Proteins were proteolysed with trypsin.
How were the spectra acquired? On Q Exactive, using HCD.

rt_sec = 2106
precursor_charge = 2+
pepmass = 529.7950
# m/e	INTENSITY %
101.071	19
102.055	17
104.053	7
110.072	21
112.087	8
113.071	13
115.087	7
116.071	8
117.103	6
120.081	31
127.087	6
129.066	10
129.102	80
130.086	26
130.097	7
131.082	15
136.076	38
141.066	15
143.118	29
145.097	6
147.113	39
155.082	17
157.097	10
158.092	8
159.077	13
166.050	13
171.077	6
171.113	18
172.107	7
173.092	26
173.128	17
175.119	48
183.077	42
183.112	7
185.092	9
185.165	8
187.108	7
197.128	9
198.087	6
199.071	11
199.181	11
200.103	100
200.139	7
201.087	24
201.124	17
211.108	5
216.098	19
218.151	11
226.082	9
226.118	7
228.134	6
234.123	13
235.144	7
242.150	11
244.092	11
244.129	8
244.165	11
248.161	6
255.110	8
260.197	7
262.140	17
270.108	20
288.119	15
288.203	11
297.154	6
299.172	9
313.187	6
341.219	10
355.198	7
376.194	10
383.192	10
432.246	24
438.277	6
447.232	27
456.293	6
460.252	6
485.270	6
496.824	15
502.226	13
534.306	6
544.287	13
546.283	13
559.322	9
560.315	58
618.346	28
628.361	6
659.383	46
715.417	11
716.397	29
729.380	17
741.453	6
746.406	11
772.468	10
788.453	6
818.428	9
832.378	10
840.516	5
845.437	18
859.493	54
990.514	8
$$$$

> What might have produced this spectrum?
1. AQLQSVGLDK (0.99)

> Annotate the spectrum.
200.103 is b2+, 129.102 is y1-H2O+, 859.493 is y8+, 183.077 is b2-NH3+, 147.113 is y1+, 618.346 is y6+, 130.086 is y1-NH3+, 432.246 is y4+, 101.071 is Q immonium, 262.140 is y2+, 729.380 is y7-NH3+, 746.406 is y7+, 244.129 is y2-H2O+, 172.107 is a2+, 313.187 is b3+, 485.270 is y9-H2O++

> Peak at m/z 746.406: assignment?
m/z 746.406 represents y7+, namely the last 7 residues (QSVGLDK), charge 1+.

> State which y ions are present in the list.
y1, y2, y4, y6, y7 and y8.

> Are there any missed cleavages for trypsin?
None.

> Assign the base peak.
The peak at m/z 200.103 belongs to b2+, i.e. the first 2 residues (AQ), charge 1+.